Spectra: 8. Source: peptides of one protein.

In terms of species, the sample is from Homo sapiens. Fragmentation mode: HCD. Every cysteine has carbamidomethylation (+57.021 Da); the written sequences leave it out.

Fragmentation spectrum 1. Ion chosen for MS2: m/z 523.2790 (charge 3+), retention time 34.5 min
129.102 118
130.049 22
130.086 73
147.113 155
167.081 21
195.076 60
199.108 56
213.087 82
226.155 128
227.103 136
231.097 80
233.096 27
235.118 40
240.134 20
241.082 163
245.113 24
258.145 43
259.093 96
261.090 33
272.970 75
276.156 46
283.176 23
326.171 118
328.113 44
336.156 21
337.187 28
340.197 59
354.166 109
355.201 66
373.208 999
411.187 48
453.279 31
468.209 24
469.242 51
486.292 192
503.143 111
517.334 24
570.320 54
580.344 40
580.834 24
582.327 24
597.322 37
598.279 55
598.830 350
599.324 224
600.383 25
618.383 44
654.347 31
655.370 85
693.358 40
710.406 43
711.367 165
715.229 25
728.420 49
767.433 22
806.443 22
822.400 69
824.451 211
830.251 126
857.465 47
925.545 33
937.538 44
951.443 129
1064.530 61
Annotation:
* 147.113 = y1 +K
* 276.156 = y2 +E
* 373.208 = y3 +P
* 486.292 = y4 +I
* 728.420 = y6 +EL
* 857.465 = y7 +E
* 570.320 = y10++ +GPK
* 598.830 = y11++ +G
* 655.370 = y12++ +I
* 259.093 = b2 +EE
* 711.367 = b7
* 129.102 = y1-H2O
* 130.086 = y1-NH3
* 258.145 = y2-H2O
* 355.201 = y3-H2O
* 710.406 = y6-H2O
* 241.082 = b2-H2O
* 354.166 = b3-H2O
* 411.187 = b4-H2O
* 468.209 = b5-H2O
* 693.358 = b7-H2O
* 822.400 = b8-H2O
* 951.443 = b9-H2O
* 1064.530 = b10-H2O
* 231.097 = a2
* 199.108 = internal PE-CO
* 226.155 = internal PK
* 227.103 = internal PE
* 283.176 = internal GPK
* 340.197 = internal GGPK
* 597.322 = internal PKEEL
Interpretation: EEIGGPKEELIPEK
Posterior probability: 99%
Also possible: none close

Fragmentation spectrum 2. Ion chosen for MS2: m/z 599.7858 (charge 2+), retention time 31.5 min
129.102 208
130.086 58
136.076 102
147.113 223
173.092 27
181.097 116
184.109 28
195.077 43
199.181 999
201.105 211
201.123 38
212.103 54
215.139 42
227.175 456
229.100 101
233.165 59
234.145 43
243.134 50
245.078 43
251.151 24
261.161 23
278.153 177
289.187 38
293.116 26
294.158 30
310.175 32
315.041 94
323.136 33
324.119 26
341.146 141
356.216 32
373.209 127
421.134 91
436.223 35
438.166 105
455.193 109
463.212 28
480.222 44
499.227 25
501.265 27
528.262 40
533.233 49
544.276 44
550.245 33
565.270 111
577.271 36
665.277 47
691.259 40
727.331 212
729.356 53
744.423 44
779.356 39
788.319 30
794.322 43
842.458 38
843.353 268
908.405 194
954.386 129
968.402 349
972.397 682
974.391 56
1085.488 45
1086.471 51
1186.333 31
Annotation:
* 147.113 = y1 +K
* 289.187 = y3 +AA
* 436.223 = y4 +M(+15.99)
* 565.270 = y5 +E
* 843.353 = y7 +DY
* 972.397 = y8 +E
* 1085.488 = y9 +L
* 227.175 = b2 +LL
* 356.216 = b3 +E
* 129.102 = y1-H2O
* 130.086 = y1-NH3
* 201.123 = y2-NH3
* 501.265 = y5-CH4SO
* 779.356 = y7-CH4SO
* 908.405 = y8-CH4SO
* 954.386 = y8-H2O
* 199.181 = a2
* 215.139 = internal LE-CO
* 243.134 = internal LE
* 245.078 = internal ED
* 293.116 = internal YE
* 136.076 = Y immonium
Interpretation: LLEDYEM(+15.99)AAK
Posterior probability: 99%
Also possible: none close

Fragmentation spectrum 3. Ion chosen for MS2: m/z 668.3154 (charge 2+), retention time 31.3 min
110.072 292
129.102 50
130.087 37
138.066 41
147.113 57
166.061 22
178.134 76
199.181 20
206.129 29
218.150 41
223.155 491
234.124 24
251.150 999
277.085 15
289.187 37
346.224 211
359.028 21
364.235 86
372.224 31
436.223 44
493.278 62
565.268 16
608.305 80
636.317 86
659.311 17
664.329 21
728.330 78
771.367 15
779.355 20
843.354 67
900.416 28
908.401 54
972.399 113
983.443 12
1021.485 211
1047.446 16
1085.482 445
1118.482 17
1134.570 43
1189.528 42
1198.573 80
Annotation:
* 147.113 = y1 +K
* 218.150 = y2 +A
* 289.187 = y3 +A
* 436.223 = y4 +M(+15.99)
* 565.268 = y5 +E
* 728.330 = y6 +Y
* 843.354 = y7 +D
* 972.399 = y8 +E
* 1085.482 = y9 +L
* 1198.573 = y10 +L
* 251.150 = b2 +HL
* 364.235 = b3 +L
* 493.278 = b4 +E
* 608.305 = b5 +D
* 771.367 = b6 +Y
* 900.416 = b7 +E
* 1047.446 = b8 +M(+15.99)
* 1118.482 = b9 +A
* 1189.528 = b10 +A
* 129.102 = y1-H2O
* 130.087 = y1-NH3
* 372.224 = y4-CH4SO
* 664.329 = y6-CH4SO
* 779.355 = y7-CH4SO
* 908.401 = y8-CH4SO
* 1021.485 = y9-CH4SO
* 1134.570 = y10-CH4SO
* 346.224 = b3-H2O
* 983.443 = b8-CH4SO
* 223.155 = a2
* 636.317 = parent-CH4SO++
* 659.311 = parent-H2O++
* 277.085 = internal EM(+15.99)
* 110.072 = H immonium
Interpretation: HLLEDYEM(+15.99)AAK
Posterior probability: 99%
Also possible: none close

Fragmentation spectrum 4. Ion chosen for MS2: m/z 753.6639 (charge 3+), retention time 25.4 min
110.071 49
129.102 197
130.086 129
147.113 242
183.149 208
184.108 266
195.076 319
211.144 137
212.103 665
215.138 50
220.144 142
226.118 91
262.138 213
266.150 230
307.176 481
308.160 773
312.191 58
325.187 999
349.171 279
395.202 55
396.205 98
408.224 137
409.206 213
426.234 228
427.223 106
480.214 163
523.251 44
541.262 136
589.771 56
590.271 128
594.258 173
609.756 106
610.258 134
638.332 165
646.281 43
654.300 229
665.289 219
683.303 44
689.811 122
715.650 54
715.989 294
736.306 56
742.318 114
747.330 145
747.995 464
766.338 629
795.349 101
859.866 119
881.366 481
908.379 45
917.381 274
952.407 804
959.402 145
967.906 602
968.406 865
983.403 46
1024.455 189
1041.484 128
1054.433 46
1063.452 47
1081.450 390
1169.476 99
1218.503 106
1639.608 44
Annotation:
* 147.113 = y1 +K
* 262.138 = y2 +D
* 349.171 = y3 +S
* 480.214 = y4 +M
* 594.258 = y5 +N
* 665.289 = y6 +A
* 766.338 = y7 +T
* 881.366 = y8 +D
* 952.407 = y9 +A
* 1081.450 = y10 +E
* 1218.503 = y11 +H
* 609.756 = y11++
* 795.349 = y14++ +NKE
* 859.866 = y15++ +E
* 917.381 = y16++ +D
* 967.906 = y17++ +T
* 1024.455 = y18++ +L
* 683.303 = y18+++
* 715.650 = y19+++ +P
* 212.103 = b2 +NP
* 325.187 = b3 +L
* 426.234 = b4 +T
* 541.262 = b5 +D
* 1041.484 = b9
* 589.771 = b10++ +H
* 654.300 = b11++ +E
* 689.811 = b12++ +A
* 747.330 = b13++ +D
* 129.102 = y1-H2O
* 130.086 = y1-NH3
* 908.379 = y16-H2O++
* 959.402 = y17-NH3++
* 195.076 = b2-NH3
* 307.176 = b3-H2O
* 308.160 = b3-NH3
* 408.224 = b4-H2O
* 409.206 = b4-NH3
* 523.251 = b5-H2O
* 184.108 = a2
* 747.995 = parent-NH3+++
* 183.149 = internal PL-CO
* 211.144 = internal PL
* 215.138 = internal LT
* 312.191 = internal PLT
* 395.202 = internal KEH
* 110.071 = H immonium
* 610.258 = y11++ M+1
* 968.406 = y17++ M+1
Interpretation: NPLTDENKEHEADTANMSDK
Posterior probability: 99%
Also possible: none close

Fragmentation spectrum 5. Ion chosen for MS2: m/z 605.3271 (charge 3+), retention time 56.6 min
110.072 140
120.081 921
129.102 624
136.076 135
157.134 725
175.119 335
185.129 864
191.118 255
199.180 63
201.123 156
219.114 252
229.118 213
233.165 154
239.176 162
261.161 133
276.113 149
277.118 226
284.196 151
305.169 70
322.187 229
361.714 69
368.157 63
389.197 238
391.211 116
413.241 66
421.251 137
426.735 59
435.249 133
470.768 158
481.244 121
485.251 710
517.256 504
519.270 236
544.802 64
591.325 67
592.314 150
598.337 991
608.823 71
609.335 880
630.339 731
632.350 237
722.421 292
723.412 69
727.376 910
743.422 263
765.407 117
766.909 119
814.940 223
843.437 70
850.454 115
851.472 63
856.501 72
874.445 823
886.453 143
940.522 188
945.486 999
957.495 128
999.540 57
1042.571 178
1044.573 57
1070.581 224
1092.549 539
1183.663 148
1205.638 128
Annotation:
* 175.119 = y1 +R
* 322.187 = y2 +F
* 485.251 = y3 +Y
* 598.337 = y4 +I
* 727.376 = y5 +E
* 874.445 = y6 +F
* 945.486 = y7 +A
* 1092.549 = y8 +F
* 1205.638 = y9 +L
* 843.437 = y13++
* 609.335 = b5
* 305.169 = b5++
* 722.421 = b6 +L
* 361.714 = b6++
* 435.249 = b7++ +F
* 940.522 = b8 +A
* 470.768 = b8++
* 608.823 = b10++ +FE
* 591.325 = b5-H2O
* 592.314 = b5-NH3
* 851.472 = b7-H2O
* 426.735 = b7-NH3++
* 1070.581 = b9-NH3
* 191.118 = internal FA-CO
* 219.114 = internal FA
* 233.165 = internal LF-CO
* 261.161 = internal LF
* 277.118 = internal FE
* 368.157 = internal ETH
* 481.244 = internal IETH
* 110.072 = H immonium
* 120.081 = F immonium
* 136.076 = Y immonium
Interpretation: KIETHLFAFEIYFR
Posterior probability: 99%
Also possible: none close

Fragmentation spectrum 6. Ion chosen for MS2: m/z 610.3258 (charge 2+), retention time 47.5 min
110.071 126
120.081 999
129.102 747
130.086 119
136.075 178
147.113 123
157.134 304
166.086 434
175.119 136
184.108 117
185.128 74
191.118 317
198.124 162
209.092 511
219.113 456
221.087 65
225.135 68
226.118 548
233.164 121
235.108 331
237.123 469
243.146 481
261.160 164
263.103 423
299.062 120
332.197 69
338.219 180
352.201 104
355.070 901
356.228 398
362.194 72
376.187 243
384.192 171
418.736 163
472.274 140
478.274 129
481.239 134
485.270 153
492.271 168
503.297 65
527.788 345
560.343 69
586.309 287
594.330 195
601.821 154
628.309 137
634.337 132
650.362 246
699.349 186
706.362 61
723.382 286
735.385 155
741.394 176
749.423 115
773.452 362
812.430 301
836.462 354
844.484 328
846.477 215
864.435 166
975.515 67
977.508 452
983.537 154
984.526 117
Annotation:
* 166.086 = y1 +F
* 237.123 = y2 +A
* 384.192 = y3 +F
* 634.337 = y5 +HL
* 735.385 = y6 +T
* 864.435 = y7 +E
* 977.508 = y8 +I
* 243.146 = b2 +NK
* 356.228 = b3 +I
* 485.270 = b4 +E
* 723.382 = b6 +TH
* 362.194 = b6++
* 836.462 = b7 +L
* 418.736 = b7++
* 983.537 = b8 +F
* 492.271 = b8++
* 527.788 = b9++ +A
* 219.113 = y2-H2O
* 225.135 = b2-H2O
* 226.118 = b2-NH3
* 338.219 = b3-H2O
* 706.362 = b6-NH3
* 601.821 = parent-NH3++
* 233.164 = internal LF-CO
* 261.160 = internal LF
* 332.197 = internal LFA
* 352.201 = internal THL
* 472.274 = internal KIET
* 481.239 = internal IETH
* 110.071 = H immonium
* 120.081 = F immonium
Interpretation: NKIETHLFAF
Posterior probability: 99%
Also possible: none close

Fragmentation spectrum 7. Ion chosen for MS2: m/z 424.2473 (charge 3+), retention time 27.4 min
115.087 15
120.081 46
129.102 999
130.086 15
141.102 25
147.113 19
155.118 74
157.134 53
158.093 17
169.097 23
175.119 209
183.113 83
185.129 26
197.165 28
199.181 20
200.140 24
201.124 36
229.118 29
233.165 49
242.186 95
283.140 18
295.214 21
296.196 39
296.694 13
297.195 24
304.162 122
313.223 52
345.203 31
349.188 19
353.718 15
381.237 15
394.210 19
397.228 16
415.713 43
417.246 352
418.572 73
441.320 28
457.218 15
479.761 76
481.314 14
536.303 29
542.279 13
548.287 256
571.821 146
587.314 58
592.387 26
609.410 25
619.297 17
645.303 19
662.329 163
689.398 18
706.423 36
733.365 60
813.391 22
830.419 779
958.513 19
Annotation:
* 175.119 = y1 +R
* 304.162 = y2 +E
* 417.246 = y3 +L
* 548.287 = y4 +M
* 662.329 = y5 +N
* 733.365 = y6 +A
* 830.419 = y7 +P
* 415.713 = y7++
* 958.513 = y8 +K
* 479.761 = y8++
* 536.303 = y9++ +L
* 571.821 = y10++ +A
* 200.140 = b2 +KA
* 313.223 = b3 +L
* 441.320 = b4 +K
* 609.410 = b6 +PA
* 158.093 = y1-NH3
* 645.303 = y5-NH3
* 813.391 = y7-NH3
* 183.113 = b2-NH3
* 295.214 = b3-H2O
* 296.196 = b3-NH3
* 592.387 = b6-NH3
* 296.694 = b6-NH3++
* 706.423 = b7-NH3
* 353.718 = b7-NH3++
* 418.572 = parent-NH3+++
* 141.102 = internal PA-CO
* 157.134 = internal AL-CO
* 169.097 = internal PA
* 185.129 = internal AL
* 242.186 = internal LK
* 283.140 = internal PAN
Interpretation: KALKPANMLER
Posterior probability: 99%
Also possible: none close

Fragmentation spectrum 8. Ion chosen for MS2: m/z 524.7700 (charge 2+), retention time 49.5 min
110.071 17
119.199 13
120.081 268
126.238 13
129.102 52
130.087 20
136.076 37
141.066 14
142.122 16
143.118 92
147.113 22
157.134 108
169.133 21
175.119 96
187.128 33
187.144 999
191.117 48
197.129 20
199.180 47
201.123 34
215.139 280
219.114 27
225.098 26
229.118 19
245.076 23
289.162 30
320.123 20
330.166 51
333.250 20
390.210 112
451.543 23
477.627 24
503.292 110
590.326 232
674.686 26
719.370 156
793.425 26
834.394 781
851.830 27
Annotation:
* 175.119 = y1 +R
* 289.162 = y2 +N
* 390.210 = y3 +T
* 503.292 = y4 +L
* 590.326 = y5 +S
* 719.370 = y6 +E
* 834.394 = y7 +D
* 215.139 = b2 +TL
* 330.166 = b3 +D
* 197.129 = b2-H2O
* 187.144 = a2
* 201.123 = internal SL
* 229.118 = internal LD
* 245.076 = internal DE
Interpretation: TLDESLTNR
Posterior probability: 90%
Also possible: none close

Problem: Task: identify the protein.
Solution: N-alpha-acetyltransferase 15, NatA auxiliary subunit (NAA15, Q9BXJ9).

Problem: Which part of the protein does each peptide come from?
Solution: HLLEDYEMAAK (159-169), LLEDYEMAAK (160-169), KALKPANMLER (266-276), NPLTDENKEHEADTANMSDK (571-590), EEIGGPKEELIPEK (633-646), NKIETHLFAF (670-679), KIETHLFAFEIYFR (671-684), TLDESLTNR (789-797).

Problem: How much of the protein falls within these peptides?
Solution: 80 of the 866 residues, or 9%.